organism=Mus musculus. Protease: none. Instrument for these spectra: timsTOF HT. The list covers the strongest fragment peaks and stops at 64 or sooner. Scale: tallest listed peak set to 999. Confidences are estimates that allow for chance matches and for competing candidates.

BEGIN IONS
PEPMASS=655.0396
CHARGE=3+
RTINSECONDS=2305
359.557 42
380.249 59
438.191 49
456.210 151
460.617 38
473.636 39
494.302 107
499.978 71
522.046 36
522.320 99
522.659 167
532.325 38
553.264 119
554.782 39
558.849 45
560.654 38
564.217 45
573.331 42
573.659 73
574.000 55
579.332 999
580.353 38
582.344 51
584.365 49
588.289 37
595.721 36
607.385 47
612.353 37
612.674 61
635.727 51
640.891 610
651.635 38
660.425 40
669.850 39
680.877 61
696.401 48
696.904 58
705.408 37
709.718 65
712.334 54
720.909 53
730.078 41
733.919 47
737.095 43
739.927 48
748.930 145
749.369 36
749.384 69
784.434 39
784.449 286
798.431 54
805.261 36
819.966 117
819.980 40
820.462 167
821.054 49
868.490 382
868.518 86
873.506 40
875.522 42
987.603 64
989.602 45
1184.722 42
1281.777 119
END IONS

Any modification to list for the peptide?
Negative.

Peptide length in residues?
19 residues in total.

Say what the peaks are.
mz,ion
380.249,y6^2
456.210,internal PAASE
494.302,y8^2
532.325,y4
553.264,internal PAASEP
579.332,y16^3
612.353,y17^3
640.891,y11^2
660.425,y5
696.401,y12-H2O^2
696.904,y12-NH3^2
705.408,y12^2
739.927,y13-H2O^2
748.930,y13^2
784.449,y14^2
819.966,y15^2
820.462,y15^2 M+1
868.490,y16^2
987.603,y8

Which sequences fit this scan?
GAVPAASEPPVLDVKRPFL
ID confidence: 0.99